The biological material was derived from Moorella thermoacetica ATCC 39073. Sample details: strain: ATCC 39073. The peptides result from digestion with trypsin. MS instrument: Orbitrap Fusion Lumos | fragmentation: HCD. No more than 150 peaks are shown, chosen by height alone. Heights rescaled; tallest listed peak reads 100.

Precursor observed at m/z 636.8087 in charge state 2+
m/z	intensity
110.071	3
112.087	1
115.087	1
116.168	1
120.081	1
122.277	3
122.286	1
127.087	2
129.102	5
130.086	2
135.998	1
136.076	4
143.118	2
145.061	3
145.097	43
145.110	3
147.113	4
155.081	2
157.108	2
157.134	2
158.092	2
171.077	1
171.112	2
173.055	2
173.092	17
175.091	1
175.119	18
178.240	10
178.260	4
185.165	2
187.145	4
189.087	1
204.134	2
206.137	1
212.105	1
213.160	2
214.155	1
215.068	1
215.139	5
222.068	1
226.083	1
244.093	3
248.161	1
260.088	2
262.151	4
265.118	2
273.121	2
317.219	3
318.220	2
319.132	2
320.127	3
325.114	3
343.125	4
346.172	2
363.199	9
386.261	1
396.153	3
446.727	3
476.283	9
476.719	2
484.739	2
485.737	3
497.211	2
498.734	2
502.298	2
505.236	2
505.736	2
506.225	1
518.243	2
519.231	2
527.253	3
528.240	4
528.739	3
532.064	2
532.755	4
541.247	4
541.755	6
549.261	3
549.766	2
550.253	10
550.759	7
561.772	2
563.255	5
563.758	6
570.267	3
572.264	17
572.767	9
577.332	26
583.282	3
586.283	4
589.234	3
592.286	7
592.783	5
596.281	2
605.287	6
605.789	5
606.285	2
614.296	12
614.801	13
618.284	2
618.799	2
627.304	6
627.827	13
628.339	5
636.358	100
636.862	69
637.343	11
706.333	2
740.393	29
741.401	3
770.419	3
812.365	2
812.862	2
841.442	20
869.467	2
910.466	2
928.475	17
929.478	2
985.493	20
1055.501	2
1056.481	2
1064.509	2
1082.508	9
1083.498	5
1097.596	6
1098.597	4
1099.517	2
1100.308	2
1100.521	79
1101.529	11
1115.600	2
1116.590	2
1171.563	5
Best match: TADGSTYTLTSR (99%)
Modifications: none; Calculated mass: 1271.5994 Da; Error: +2.7 ppm; Residues the ladder does not order: none
Peak annotations:
- 175.119: y1
- 262.151: y2
- 363.199: y3
- 476.283: y4
- 577.332: y5
- 740.393: y6
- 841.442: y7
- 928.475: y8
- 985.493: y9
- 1100.521: y10
- 1171.563: y11
- 586.283: y11^2
- 173.092: b2
- 157.108: y1-H2O
- 158.092: y1-NH3
- 346.172: y3-NH3
- 910.466: y8-H2O
- 484.739: y9-NH3^2
- 1082.508: y10-H2O
- 1083.498: y10-NH3
- 541.755: y10-H2O^2
- 155.081: b2-H2O
- 145.097: a2
- 145.061: int(GS)
- 171.077: int(ST-H2O)
- 173.055: int(DG)
- 187.145: int(TL-CO)
- 189.087: int(ST)
- 215.139: int(TL)
- 244.093: int(ADG)
- 260.088: int(DGS)
- 265.118: int(TY)
- 112.087: immonium R-NH3
- 136.076: immonium Y
- 741.401: y6 13C
- 929.478: y8 13C
- 1101.529: y10 13C